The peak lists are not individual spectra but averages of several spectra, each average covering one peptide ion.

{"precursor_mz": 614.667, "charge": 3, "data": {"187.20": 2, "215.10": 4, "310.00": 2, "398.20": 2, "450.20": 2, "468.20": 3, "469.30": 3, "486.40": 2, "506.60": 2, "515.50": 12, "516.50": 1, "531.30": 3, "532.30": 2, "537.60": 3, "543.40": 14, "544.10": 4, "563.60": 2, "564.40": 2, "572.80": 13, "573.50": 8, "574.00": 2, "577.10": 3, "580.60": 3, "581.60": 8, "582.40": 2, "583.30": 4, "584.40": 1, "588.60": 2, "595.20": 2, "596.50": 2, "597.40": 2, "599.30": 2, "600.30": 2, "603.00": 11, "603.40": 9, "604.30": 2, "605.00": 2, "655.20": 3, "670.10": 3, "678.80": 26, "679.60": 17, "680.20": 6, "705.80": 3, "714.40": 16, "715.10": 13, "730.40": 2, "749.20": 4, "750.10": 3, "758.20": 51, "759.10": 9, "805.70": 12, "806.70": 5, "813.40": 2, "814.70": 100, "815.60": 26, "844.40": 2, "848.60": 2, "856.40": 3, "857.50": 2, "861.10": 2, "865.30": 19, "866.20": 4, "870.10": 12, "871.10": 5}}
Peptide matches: {"LTLSALVDGKNFNAGGHK": 0.99}
Molecular formula: C81H132N24O25
Cleavages seen: 12 of 17
Protein: Non-selective voltage-gated ion channel VDAC3 (Vdac3, Q9R1Z0)
Species: Rattus norvegicus
Residues the ladder does not order: S4-A5, G9-K10, N11-F12, G15-H17
Fragment annotation: 215.10 b2, 398.20 y4, 468.20 b5-H2O, 469.30 y5, 486.40 b5, 515.50 y10^2, 543.40 y16^3, 572.80 y11^2, 583.30 y6, 584.40 y6+i, 599.30 b6, 758.20 y15^2, 814.70 y16^2, 844.40 y8, 848.60 b17^2, 865.30 y17^2

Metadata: The sample comes from Rattus norvegicus. Dissociation method: CID. MS2 resolution: low (0.5 m/z tolerance).